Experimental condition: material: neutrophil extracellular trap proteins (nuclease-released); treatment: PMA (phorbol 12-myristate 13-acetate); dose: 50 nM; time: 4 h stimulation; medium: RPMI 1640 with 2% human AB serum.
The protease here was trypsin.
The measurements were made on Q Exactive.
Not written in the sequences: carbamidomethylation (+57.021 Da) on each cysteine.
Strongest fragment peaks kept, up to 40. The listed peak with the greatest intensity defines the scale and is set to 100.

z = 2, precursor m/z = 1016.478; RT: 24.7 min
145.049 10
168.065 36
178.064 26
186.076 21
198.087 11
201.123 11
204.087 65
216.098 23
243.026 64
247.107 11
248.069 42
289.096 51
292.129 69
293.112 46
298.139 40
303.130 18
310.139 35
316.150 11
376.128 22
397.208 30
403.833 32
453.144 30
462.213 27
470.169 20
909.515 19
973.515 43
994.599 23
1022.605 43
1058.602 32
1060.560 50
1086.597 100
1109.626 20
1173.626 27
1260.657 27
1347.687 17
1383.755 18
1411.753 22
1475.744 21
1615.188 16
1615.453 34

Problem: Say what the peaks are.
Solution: 310.139 = y2 +QY | 470.169 = y3 +C | 462.213 = b4 | 973.515 = b9 | 1086.597 = b10 +I | 1173.626 = b11 +S | 1260.657 = b12 +S | 1347.687 = b13 +S | 1475.744 = b14 +Q | 292.129 = y2-H2O | 293.112 = y2-NH3 | 453.144 = y3-NH3 | 909.515 = b9-CH4SO | 1109.626 = b11-CH4SO | 1411.753 = b14-CH4SO | 1058.602 = a10 | 303.130 = int. SSQ | 376.128 = int. QSC

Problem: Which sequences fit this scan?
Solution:
1. GM[Oxidation]TRPLSTLISSSQSCQY, 0.98

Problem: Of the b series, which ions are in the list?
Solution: b4, b9, b10, b11, b12, b13 and b14.

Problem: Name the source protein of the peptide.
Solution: Apolipoprotein B-100 (APOB, P04114), residues 230 to 247.

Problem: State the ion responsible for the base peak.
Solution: At m/z 1086.597 the ion is b10, which denotes the first 10 residues (GMTRPLSTLI), charge 1+.